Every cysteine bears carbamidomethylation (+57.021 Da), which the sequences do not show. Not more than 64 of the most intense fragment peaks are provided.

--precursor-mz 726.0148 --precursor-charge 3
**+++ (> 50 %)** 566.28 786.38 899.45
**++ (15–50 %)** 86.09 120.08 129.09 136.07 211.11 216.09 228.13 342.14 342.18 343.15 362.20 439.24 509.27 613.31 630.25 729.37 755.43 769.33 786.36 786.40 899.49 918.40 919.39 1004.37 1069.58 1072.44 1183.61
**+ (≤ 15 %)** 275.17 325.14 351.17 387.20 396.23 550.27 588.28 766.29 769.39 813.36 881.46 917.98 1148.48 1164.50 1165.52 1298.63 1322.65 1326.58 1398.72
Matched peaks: y2 +QK 275.17; y3 +S 362.20; y4 +F 509.27; y6 +YG 729.37; y7 +G 786.38; y8 +L 899.45; y10 +GL 1069.58; y11 +N 1183.61; b3 +NLN 342.18; b10 1164.50; y8-H2O 881.46; b2-NH3 211.11; b5-H2O 550.27; imm. F 120.08; imm. Y 136.07
Suggested sequence: NLNPEDFYNGLLGYGFSQK
Conf.: 0.99
Other candidates: none
PTMs: none; Chemical formula: C100H142N24O31; Precursor error: -2.2 ppm; Intensity explained: 40%; Bonds covered: 10 of 18; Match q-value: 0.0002; Precursor neutral mass: 2175.023 Da; Order not fixed by the main ion series: N1-N3, P4-Y8, Y14-G15, Q18-K19

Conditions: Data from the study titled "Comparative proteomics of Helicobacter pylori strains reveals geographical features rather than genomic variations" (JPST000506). Sample details: organism: Helicobacter pylori. For digestion, trypsin was used.